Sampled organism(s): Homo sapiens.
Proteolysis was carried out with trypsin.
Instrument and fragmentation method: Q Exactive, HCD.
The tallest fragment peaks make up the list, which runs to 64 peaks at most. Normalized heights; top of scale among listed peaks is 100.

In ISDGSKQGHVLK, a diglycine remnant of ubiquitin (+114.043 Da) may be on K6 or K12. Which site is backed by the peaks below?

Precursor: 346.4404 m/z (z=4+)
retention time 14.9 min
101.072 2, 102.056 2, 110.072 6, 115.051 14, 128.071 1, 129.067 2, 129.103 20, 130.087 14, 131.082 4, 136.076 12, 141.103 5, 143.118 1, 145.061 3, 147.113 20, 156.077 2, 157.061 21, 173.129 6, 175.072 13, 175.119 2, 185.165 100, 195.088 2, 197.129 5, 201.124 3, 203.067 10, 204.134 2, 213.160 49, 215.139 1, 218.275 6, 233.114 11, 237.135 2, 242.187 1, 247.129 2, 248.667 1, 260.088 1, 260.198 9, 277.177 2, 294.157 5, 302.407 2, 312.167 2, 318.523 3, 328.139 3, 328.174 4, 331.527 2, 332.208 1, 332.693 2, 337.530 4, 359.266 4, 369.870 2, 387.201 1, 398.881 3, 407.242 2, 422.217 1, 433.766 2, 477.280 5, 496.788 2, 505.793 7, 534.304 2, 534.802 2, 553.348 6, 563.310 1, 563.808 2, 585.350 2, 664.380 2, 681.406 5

ISDGSK[GG]QGHVLK, with K6 as the site. The ions y1 at 147.113, y2 at 260.198 and y5 at 553.348 fit K6 and not K12.

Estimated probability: 99%
Peak labels:
y1	147.113
y1-H2O	129.103
y1-NH3	130.087
y2	260.198
y8(2+)	505.793
y5	553.348
imm H	110.072
a2	173.129
y6	681.406
GHV internal	294.157
y3	359.266
y8(3+)	337.530
b2	201.124
y8-H2O(2+)	496.788
y9(2+) M+1	534.802
y6-NH3	664.380
y6-NH3(2+)	332.693
GHVL internal	407.242
imm Q	101.072
y5(2+)	277.177
y9(2+)	534.304
y2-H2O	242.187
SDG internal	260.088
GSK[GG] internal	387.201
QGHV internal	422.217
y4(2+)	248.667